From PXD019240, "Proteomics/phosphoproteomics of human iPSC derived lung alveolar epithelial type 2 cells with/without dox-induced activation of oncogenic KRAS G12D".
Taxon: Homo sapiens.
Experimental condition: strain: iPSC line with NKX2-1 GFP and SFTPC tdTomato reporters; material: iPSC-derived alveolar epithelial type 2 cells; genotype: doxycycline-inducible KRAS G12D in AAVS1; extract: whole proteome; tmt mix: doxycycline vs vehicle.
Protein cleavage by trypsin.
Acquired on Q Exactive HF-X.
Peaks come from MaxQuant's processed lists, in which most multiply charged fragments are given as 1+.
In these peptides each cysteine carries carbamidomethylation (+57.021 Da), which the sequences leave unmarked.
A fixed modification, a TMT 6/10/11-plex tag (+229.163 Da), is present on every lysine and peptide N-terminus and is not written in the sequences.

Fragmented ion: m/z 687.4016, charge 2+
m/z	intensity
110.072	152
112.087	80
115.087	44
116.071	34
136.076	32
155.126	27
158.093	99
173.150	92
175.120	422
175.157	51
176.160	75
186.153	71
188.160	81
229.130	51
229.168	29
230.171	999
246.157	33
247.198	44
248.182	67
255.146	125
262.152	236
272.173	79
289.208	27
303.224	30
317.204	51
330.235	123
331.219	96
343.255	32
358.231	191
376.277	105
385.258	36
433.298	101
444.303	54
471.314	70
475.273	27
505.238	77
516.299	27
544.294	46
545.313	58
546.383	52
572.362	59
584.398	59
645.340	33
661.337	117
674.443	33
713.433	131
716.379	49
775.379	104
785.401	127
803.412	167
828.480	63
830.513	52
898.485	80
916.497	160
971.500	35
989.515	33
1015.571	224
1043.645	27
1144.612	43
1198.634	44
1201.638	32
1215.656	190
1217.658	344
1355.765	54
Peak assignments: intact tag at 230.171, y1+ at 175.120, b8+ at 1015.571, b1+ at 358.231, b6+ at 803.412, b7+ at 916.497, b6-H2O+ at 785.401, a1+ at 330.235, y1-NH3+ at 158.093, b7-H2O+ at 898.485, imm. R-NH3 at 112.087, y8+ at 830.513, y2-NH3+ at 229.130, b5+ at 716.379, b3+ at 544.294, b4+ at 645.340, y2+ at 246.157, a3+ at 516.299
Peptide call: QGETASLVIAR
Probability correct: 99%
Mods: only the fixed ones; Molecular formula: C56[13C]4H105N16[15N]O19; Calculated mass: 1372.7877 Da; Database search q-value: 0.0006; Organism: Homo sapiens; Precursor neutral mass: 1372.789 Da